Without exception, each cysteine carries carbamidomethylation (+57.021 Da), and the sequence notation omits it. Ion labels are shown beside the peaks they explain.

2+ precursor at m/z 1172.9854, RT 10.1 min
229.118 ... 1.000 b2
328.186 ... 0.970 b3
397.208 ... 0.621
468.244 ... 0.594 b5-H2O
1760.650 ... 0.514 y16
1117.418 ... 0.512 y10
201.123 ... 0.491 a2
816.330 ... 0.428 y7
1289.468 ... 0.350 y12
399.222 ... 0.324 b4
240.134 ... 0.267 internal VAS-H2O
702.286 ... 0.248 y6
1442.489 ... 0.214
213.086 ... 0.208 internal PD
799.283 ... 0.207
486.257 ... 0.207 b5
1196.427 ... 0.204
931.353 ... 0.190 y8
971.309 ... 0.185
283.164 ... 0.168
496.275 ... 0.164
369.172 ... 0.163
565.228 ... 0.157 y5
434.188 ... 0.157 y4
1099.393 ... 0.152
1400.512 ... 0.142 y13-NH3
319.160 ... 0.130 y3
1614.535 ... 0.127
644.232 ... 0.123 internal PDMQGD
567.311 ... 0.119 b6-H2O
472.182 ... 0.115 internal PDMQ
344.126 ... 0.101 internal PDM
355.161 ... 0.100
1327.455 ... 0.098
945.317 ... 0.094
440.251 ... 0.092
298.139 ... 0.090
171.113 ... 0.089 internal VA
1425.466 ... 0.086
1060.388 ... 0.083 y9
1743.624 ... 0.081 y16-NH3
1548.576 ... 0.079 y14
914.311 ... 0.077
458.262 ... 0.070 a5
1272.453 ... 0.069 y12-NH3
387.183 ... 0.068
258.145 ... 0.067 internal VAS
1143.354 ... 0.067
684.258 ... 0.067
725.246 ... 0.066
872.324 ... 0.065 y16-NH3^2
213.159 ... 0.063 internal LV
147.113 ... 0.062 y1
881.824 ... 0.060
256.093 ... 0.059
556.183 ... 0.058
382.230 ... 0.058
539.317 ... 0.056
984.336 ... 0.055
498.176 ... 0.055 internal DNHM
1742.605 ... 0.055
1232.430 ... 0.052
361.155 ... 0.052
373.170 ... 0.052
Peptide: DLVASVPDMQGDGEDNHMDGDK
ID confidence: 0.99
Molecular formula: C93H145N27O40S2; Theoretical neutral mass: 2343.9584 Da; Error: -0.9 ppm; Bonds covered: 16 of 21; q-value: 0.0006

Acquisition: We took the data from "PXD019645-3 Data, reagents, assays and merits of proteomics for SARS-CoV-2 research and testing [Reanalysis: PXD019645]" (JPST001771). Conditions of this sample: material: cells. Enzyme used for proteolysis: trypsin. Acquired on Orbitrap Fusion Lumos.